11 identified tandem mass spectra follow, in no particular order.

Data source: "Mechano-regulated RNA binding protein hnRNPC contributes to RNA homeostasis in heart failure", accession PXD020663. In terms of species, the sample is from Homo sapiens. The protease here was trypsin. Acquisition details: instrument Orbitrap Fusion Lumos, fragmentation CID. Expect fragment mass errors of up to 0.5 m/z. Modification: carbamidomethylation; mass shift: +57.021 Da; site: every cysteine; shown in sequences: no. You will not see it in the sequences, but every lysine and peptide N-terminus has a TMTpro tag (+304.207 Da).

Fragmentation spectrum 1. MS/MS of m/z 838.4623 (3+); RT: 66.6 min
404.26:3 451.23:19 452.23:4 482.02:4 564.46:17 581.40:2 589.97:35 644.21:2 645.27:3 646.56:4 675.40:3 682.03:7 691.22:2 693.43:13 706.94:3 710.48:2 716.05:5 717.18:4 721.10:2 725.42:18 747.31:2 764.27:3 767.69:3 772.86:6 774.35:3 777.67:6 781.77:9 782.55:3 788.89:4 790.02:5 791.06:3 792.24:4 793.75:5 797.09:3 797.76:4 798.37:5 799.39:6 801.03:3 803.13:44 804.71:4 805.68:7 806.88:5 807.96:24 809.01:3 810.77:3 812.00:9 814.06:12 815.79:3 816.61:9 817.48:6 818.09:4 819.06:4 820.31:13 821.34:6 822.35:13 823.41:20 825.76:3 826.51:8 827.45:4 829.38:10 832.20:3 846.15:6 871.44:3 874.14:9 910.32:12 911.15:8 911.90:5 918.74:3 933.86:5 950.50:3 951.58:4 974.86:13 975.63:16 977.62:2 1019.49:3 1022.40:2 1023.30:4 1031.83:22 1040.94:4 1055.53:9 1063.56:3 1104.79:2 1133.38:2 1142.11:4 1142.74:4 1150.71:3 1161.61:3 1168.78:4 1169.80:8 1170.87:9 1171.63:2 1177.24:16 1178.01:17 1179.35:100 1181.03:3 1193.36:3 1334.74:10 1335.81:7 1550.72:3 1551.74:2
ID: VASERDTDIASLQEELK with an M+1 precursor [firm]
Calculated monoisotopic mass: 2511.3677 Da | Organism: Homo sapiens | Stretches of unproven order: S3-E4, R5-D6, T7-D8, I9-A10, S11-L12
What each peak is:
404.26  b1+
451.23  y1+
452.23  y1+ isotope
564.46  y2+
589.97  b8++
675.40  y3-H2O+
691.22  b4+
693.43  y3+
725.42  y10++ or b11++
781.77  b12++
822.35  y4+
829.38  b5-H2O+
910.32  b14++
950.50  y5+
974.86  b15++
1019.49  y15++
1031.83  b16++
1055.53  y16++
1150.71  y7+
1334.74  y9+
1335.81  y9+ isotope
1550.72  y11+
1551.74  y11+ isotope

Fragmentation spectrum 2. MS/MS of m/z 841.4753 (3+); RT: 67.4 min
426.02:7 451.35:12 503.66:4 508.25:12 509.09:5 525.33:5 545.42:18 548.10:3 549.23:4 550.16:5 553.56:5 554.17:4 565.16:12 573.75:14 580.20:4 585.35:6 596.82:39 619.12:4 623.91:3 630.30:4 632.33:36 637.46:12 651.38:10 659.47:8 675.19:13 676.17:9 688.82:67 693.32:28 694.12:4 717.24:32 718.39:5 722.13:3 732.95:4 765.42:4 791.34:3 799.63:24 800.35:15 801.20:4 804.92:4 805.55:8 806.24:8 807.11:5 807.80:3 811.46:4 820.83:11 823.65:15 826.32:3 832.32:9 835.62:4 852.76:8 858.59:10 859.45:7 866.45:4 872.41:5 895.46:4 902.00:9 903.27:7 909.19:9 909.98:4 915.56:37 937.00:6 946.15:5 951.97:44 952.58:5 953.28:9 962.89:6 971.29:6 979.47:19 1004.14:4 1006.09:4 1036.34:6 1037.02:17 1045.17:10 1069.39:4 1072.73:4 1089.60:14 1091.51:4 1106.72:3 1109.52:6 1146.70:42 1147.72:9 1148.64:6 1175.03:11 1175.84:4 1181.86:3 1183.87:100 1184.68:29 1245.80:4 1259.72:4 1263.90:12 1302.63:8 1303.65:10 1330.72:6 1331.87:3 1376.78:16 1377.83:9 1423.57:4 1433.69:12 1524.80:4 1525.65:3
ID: RQFAAQAN(+0.98)AIGPWIQNK [good]; else RQ(+0.98)FAAQANAIGPWIQNK [speculative]
Same sequence; the site is what is uncertain.
Calculated monoisotopic mass: 2521.4051 Da | Organism: Homo sapiens | Stretches of unproven order: R1-A4, A5-N8, P12-I14
What each peak is (best match):
451.35  y1+
545.42  y6++
573.75  y7++
596.82  b8++
632.33  b9++
688.82  b10++
693.32  y3+
717.24  b11++
858.59  y13++
915.56  b14++
979.47  b15++
1037.02  b16++
1089.60  y6+
1146.70  y7+
1147.72  y7+ isotope
1259.72  y8+
1263.90  b9+
1330.72  y9+
1331.87  y9+ isotope
1376.78  b10+
1377.83  b10+ isotope
1433.69  b11+

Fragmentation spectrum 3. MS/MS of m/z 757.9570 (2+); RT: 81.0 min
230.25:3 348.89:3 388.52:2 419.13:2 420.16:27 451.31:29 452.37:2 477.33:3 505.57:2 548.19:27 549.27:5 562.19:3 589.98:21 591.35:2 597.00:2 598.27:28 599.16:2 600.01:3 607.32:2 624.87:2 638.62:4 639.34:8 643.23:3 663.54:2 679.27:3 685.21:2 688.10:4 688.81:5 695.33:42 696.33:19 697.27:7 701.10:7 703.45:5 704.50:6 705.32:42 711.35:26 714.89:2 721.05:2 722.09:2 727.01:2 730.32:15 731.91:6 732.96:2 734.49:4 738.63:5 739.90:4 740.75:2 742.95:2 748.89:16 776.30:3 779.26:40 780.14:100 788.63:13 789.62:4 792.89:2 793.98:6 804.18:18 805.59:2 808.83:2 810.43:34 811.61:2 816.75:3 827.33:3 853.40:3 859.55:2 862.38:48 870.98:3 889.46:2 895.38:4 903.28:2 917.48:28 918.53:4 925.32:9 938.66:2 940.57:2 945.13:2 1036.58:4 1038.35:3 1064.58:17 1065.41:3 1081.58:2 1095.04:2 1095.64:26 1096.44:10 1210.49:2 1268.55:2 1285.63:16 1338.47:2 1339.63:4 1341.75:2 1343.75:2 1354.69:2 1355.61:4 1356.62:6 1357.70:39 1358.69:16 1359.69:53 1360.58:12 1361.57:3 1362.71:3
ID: N(+0.98)GLDVLFK [firm]
Calculated monoisotopic mass: 1513.9001 Da | Organism: Homo sapiens | Stretches of unproven order: none
What each peak is:
420.16  b1+
451.31  y1+
452.37  y1+ isotope
477.33  b2+
548.19  y7++
562.19  a3+
598.27  y2+
599.16  y2+ isotope
705.32  b4+
711.35  y3+
748.89  p-H2O++
810.43  y4+
811.61  y4+ isotope
889.46  a6+
917.48  b6+
918.53  b6+ isotope
925.32  y5+
1064.58  b7+
1065.41  b7+ isotope
1095.64  y7+
1096.44  y7+ isotope

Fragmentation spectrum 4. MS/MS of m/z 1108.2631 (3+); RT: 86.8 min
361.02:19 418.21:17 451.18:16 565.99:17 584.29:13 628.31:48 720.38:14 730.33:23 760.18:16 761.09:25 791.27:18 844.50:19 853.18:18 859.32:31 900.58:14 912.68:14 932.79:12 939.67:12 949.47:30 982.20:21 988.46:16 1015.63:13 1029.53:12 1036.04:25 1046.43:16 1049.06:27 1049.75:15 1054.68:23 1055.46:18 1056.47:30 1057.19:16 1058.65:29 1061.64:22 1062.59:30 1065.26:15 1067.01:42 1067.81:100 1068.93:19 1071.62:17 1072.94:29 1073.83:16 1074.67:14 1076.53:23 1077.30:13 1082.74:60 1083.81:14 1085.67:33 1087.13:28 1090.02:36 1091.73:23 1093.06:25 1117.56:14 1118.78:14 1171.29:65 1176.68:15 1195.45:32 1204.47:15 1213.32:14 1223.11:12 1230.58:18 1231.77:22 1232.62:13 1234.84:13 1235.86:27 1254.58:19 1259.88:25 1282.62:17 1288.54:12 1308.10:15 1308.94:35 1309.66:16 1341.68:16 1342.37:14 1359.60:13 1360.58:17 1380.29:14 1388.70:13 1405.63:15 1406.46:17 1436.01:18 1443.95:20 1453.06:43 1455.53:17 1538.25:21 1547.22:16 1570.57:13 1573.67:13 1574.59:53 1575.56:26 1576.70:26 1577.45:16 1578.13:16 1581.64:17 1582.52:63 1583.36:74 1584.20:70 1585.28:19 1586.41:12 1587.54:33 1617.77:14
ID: IAQLEEELEEEQGNTELINDRLK with an M+1 precursor [firm]
Calculated monoisotopic mass: 3320.7597 Da | Organism: Homo sapiens | Stretches of unproven order: A2-L4, Q12-N14, T15-L17, N19-D20, R21-L22
What each peak is:
418.21  b1+
451.18  y1+
720.38  y3+
730.33  b4+
853.18  y12++
859.32  b5+
949.47  y5+
982.20  y14++
988.46  b6+
1046.43  y15++
1062.59  y6+
1117.56  b7+
1230.58  b8+
1341.68  b9-H2O+
1359.60  b9+
1388.70  y9-NH3+
1405.63  y9+
1453.06  y22++
1617.77  b11+

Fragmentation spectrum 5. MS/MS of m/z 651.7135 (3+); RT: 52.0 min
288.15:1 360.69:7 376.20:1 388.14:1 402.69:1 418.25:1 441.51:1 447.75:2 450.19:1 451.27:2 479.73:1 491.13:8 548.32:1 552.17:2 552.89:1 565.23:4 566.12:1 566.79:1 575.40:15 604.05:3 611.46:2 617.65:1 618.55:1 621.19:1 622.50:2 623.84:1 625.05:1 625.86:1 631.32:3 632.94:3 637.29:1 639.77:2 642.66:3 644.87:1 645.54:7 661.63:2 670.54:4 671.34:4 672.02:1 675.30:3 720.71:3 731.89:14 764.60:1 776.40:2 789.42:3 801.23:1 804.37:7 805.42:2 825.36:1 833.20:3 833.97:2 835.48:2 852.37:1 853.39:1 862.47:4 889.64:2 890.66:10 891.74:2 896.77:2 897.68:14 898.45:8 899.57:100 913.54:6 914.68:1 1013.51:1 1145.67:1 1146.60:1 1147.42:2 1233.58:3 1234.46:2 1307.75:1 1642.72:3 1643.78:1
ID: ADIAESQVN(+0.98)KLR [firm]
Calculated monoisotopic mass: 1952.1188 Da | Stretches of unproven order: I3-A4, S6-N9, K10-R12
What each peak is:
360.69  y3++
491.13  b2+
575.40  y7++
639.77  y8++
731.89  y10++
789.42  y11++
804.37  b5+
805.42  b5+ isotope
1233.58  b9+
1234.46  b9+ isotope

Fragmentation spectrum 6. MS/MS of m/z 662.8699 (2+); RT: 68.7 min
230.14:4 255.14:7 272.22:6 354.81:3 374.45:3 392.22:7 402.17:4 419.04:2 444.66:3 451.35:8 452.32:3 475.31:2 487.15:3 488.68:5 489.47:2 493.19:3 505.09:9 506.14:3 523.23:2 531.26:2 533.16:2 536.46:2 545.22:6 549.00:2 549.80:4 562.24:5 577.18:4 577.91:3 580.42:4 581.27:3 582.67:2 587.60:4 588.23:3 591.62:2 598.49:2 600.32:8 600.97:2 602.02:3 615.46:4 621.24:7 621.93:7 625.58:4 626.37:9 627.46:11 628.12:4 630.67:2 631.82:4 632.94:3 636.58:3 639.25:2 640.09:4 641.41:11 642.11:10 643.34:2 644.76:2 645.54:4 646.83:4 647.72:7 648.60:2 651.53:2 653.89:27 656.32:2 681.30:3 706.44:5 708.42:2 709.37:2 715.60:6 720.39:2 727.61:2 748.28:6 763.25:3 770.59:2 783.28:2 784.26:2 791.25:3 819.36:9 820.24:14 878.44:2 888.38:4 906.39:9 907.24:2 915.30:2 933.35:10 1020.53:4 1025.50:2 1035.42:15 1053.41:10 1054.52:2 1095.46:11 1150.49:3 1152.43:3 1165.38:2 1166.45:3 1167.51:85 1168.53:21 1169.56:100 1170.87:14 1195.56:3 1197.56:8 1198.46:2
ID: SLGWASFPR [firm]
Calculated monoisotopic mass: 1323.7260 Da | Organism: Homo sapiens | Stretches of unproven order: none
What each peak is:
392.22  b1+
419.04  y3+
487.15  b2-H2O+
505.09  b2+
562.24  b3+
577.18  y5+
653.89  p-H2O++
748.28  b4+
763.25  y6+
819.36  b5+
820.24  y7+
888.38  b6-H2O+
906.39  b6+
907.24  b6+ isotope
933.35  y8+
1035.42  b7-H2O+
1053.41  b7+
1054.52  b7+ isotope
1150.49  b8+

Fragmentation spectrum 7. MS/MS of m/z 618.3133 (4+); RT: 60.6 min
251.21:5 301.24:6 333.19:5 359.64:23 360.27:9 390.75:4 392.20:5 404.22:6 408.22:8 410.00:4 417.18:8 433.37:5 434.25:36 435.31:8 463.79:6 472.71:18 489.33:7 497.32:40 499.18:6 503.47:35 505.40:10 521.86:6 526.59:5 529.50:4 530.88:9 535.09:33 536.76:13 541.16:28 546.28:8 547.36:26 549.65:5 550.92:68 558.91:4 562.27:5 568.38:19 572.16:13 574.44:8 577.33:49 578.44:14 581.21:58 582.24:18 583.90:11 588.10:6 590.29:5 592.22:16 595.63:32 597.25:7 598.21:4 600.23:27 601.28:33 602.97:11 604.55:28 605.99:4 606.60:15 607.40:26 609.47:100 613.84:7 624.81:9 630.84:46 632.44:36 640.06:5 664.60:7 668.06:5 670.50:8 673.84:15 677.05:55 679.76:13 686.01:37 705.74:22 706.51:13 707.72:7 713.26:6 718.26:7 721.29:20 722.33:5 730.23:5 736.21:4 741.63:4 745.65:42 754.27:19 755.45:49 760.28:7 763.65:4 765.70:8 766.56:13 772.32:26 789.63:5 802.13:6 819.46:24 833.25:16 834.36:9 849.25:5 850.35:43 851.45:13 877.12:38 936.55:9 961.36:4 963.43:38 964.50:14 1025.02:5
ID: VTSEELHYFVQN(+0.98)HFTSAR [firm]
Calculated monoisotopic mass: 2469.2249 Da | Organism: Homo sapiens | Stretches of unproven order: S16-R18
What each peak is:
333.19  y3+
359.64  y6++
404.22  b1+
434.25  y4+
435.31  y4+ isotope
503.47  y12+++
505.40  b2+
530.88  y9++
541.16  y13+++
550.92  b7++
581.21  y5+
582.24  y5+ isotope
592.22  b3+
604.55  y10++
630.84  b13+++
632.44  b8++
679.76  b14+++
686.01  y11++
705.74  b9++
718.26  y6+
721.29  b4+
722.33  b4+ isotope
754.27  y12++
755.45  b10++
819.46  b11++
833.25  y7+
834.36  y7+ isotope
850.35  b5+
851.45  b5+ isotope
877.12  b12++
936.55  b13-H2O++
961.36  y8+
963.43  b6+
964.50  b6+ isotope

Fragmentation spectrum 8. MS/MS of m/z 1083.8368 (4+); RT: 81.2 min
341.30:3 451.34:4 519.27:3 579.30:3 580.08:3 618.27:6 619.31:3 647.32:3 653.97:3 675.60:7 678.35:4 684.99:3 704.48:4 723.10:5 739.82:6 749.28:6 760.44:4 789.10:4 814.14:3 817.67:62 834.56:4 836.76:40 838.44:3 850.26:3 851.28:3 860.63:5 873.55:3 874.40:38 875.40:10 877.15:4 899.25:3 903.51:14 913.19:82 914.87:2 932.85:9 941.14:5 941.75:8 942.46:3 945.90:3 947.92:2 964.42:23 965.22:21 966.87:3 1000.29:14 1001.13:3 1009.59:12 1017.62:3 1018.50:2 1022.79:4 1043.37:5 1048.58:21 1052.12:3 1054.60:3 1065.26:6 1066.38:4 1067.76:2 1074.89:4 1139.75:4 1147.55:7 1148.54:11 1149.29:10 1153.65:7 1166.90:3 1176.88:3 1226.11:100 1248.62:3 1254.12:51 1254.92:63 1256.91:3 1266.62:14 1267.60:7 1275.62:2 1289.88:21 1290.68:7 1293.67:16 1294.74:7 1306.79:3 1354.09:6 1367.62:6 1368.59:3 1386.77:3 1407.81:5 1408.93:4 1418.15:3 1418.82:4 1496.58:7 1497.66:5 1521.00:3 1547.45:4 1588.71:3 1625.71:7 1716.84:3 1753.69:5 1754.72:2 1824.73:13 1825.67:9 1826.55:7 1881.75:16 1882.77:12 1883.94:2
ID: DVVMTDTSLTEEQAGPGEPAAPYFITKPVVQK with an M+1 precursor [firm]
Calculated monoisotopic mass: 4330.3228 Da | Organism: Homo sapiens | Stretches of unproven order: D1-V2, D6-L9, P16-G17, E18-A20, P22-F24, P28-V29, Q31-K32
What each peak is:
519.27  b2+
579.30  y2+
618.27  b3+
619.31  b3+ isotope
678.35  y3+
749.28  b4+
817.67  y17+++
836.76  y18+++
850.26  b5+
874.40  y5+
875.40  y5+ isotope
964.42  y11++
1000.29  y12++
1009.59  b17-H2O++
1148.54  y15++
1166.90  b20++
1226.11  y17++
1254.12  y18++
1266.62  b9+
1267.60  b9+ isotope
1289.88  y19++
1306.79  y6+
1367.62  b10+
1368.59  b10+ isotope
1407.81  y7+
1408.93  y7+ isotope
1418.15  y21++
1496.58  b11+
1497.66  b11+ isotope
1521.00  y8+
1625.71  b12+
1753.69  b13+
1754.72  b13+ isotope
1824.73  b14+
1825.67  b14+ isotope
1881.75  b15+
1882.77  b15+ isotope

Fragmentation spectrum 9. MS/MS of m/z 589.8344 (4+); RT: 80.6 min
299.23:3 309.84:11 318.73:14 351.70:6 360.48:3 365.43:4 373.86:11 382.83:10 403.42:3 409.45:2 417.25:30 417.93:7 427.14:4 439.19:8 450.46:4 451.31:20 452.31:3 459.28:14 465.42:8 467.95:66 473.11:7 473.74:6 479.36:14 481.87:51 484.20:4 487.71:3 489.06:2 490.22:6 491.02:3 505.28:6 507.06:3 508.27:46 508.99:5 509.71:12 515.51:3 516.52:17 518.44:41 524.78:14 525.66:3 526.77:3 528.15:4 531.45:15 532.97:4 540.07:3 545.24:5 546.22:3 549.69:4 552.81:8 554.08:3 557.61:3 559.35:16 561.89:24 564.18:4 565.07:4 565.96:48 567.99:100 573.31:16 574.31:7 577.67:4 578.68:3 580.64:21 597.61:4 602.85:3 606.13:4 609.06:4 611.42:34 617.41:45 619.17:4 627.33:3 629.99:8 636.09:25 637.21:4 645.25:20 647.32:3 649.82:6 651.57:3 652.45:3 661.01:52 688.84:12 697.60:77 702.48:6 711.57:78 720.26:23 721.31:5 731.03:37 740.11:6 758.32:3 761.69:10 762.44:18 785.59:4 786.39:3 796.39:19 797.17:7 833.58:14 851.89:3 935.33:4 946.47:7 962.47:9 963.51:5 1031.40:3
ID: TVTNLECVVTGLQQGK with an M+1 precursor [firm]
Calculated monoisotopic mass: 2354.3125 Da | Organism: Homo sapiens | Stretches of unproven order: T1-V2, T3-N4, G11-L12
What each peak is:
318.73  y3++
382.83  y4++
451.31  y1+
452.31  y1+ isotope
467.95  y6++
481.87  b6++
505.28  b2+
508.27  y2+
518.44  y7++
561.89  b7++
567.99  y8++
611.42  b8++
617.41  y9++
636.09  y3+
637.21  y3+ isotope
661.01  b9++
697.60  y10++
711.57  b10++
720.26  b4+
721.31  b4+ isotope
731.03  b11-H2O++
761.69  y11++
796.39  b12++
833.58  b5+
962.47  b6+
963.51  b6+ isotope

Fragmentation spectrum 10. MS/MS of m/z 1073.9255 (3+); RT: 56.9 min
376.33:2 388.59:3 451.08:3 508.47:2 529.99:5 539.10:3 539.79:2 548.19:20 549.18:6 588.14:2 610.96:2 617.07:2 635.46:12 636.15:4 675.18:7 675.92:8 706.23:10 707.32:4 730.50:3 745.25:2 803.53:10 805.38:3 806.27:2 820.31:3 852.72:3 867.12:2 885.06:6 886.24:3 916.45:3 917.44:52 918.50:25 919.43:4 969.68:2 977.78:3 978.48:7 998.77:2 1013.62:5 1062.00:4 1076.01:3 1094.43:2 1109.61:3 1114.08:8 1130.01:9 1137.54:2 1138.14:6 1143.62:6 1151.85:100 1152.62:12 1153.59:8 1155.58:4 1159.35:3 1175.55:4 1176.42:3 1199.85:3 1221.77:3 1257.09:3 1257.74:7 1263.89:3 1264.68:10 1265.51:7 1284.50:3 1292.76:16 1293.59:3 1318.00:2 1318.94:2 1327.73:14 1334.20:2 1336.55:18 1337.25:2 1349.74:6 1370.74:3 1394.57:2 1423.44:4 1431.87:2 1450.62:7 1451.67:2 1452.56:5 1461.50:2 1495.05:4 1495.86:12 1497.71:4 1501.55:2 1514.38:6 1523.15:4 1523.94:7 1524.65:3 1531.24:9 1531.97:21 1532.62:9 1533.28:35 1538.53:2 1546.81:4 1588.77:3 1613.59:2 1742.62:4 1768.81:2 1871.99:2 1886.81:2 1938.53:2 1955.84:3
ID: ASQDVSTTVAWYQQKPGQSPK with an M+1 precursor [firm]
Calculated monoisotopic mass: 3217.7553 Da | Stretches of unproven order: A1-D4, S6-T7, G17-Q18, P20-K21
What each peak is:
548.19  y2+
549.18  y2+ isotope
635.46  y3+
706.23  b4+
707.32  b4+ isotope
803.53  y9++
805.38  b5+
820.31  y5+
885.06  y10++
917.44  y6+
918.50  y6+ isotope
1013.62  y12++
1094.43  b8+
1114.08  y14++
1151.85  b15++
1175.55  b9-H2O+
1176.42  b9-H2O+ isotope
1257.09  y17++
1264.68  b10+
1265.51  b10+ isotope
1292.76  b18++
1336.55  b19++
1349.74  y7+
1450.62  b11+
1451.67  b11+ isotope

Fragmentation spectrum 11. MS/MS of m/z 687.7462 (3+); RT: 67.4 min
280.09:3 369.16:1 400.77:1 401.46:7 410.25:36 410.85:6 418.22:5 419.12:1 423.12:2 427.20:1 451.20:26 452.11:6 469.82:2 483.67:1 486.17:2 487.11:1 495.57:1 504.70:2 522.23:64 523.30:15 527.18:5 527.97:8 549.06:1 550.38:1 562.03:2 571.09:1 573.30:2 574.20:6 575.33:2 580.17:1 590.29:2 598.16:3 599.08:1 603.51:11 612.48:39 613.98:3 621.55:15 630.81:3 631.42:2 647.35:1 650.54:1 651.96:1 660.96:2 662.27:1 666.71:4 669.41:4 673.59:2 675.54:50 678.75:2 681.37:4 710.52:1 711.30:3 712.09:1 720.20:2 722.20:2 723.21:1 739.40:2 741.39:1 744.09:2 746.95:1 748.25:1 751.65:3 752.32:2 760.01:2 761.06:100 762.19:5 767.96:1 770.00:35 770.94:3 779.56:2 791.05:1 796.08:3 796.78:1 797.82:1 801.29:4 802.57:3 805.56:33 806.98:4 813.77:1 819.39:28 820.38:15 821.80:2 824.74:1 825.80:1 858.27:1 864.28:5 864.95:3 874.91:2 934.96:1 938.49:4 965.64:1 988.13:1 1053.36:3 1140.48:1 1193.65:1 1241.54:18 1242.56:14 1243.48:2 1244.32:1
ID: IGVGPPLDSTPTVAK with an M+1 precursor [firm]
Calculated monoisotopic mass: 2059.2174 Da | Organism: Homo sapiens | Stretches of unproven order: G2-V3, P6-L7, S9-T10, P11-V13
What each peak is:
410.25  y5++
418.22  b1+
419.12  b1+ isotope
451.20  y1+
452.11  y1+ isotope
469.82  b7++
522.23  y2+
523.30  y2+ isotope
527.18  b8++
574.20  b3+
575.33  b3+ isotope
612.48  b10-H2O++
621.55  b10++
631.42  b4+
666.71  y10++
761.06  b13-H2O++
770.00  b13++
805.56  b14++
819.39  y5+
820.38  y5+ isotope
821.80  y14++
938.49  b7+
1053.36  b8+
1241.54  b10+
1242.56  b10+ isotope